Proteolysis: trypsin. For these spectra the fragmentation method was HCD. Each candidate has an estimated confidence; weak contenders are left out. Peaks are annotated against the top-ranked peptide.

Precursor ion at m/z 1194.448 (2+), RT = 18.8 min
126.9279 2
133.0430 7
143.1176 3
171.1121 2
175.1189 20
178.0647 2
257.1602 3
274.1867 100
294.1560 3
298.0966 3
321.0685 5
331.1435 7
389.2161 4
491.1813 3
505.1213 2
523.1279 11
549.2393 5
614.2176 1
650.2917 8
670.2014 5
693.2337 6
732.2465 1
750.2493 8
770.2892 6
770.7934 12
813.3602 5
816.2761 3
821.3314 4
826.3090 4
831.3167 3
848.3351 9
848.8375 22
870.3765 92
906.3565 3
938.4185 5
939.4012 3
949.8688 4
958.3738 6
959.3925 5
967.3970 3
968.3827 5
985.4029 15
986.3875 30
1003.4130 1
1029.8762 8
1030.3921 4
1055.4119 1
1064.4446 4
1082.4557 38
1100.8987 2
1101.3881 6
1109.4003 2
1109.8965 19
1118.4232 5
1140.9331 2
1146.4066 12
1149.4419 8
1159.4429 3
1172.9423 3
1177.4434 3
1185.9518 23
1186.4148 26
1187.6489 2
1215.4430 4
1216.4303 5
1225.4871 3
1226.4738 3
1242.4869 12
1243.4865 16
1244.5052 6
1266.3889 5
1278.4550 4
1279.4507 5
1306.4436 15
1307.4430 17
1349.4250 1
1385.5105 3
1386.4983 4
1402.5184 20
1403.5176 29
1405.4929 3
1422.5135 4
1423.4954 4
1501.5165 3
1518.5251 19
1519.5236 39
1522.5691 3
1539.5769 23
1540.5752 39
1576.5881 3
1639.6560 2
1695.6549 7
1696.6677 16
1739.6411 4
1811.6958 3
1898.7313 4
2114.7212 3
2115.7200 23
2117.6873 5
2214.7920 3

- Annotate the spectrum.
  imm C(cam) 133.0430 | a2 143.1176 | b2 171.1121 | y1 175.1189 | y2-NH3 257.1602 | y2 274.1867 | int. GVH 294.1560 | int. HC[+57.0215] 298.0966 | int. C[+57.0215]C[+57.0215] 321.0685 | b3 331.1435 | y3 389.2161 | b4 491.1813 | int. C[+57.0215]C[+57.0215]SD 523.1279 | y4 549.2393 | y5 650.2917 | b6 693.2337 | b7-H2O 732.2465 | b7 750.2493 | y12++ 770.2892 | y12++ isotope 770.7934 | y6 813.3602 | b8-H2O 831.3167 | y14++ 848.3351 | y7 870.3765 | y8-H2O 967.3970 | b9-H2O 968.3827 | y8 985.4029 | b9 986.3875 | y9-H2O 1064.4446 | y9 1082.4557 | y18-NH3++ 1100.8987 | y18++ 1109.4003 | a10 1118.4232 | b10 1146.4066 | parent-NH3++ 1185.9518 | y10 1242.4869 | y10 isotope 1243.4865 | a11 1278.4550 | a11 isotope 1279.4507 | b11 1306.4436 | b11 isotope 1307.4430 | y11 1402.5184 | y11 isotope 1403.5176 | b13-NH3 1501.5165 | b13 1518.5251 | y12-NH3 1522.5691 | y12 1539.5769 | y12 isotope 1540.5752 | y14 1695.6549 | b18 2114.7212

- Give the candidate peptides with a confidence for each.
  AVC[+57.0215]C[+57.0215]SDGVHC[+57.0215]C[+57.0215]PN[+0.9840]GYTC[+57.0215]DVR
Conf.: almost certain

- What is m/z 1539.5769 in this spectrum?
  mz=1539.5769; ion=y12; description=the last 12 residues (HCCPNGYTCDVR), charge 1+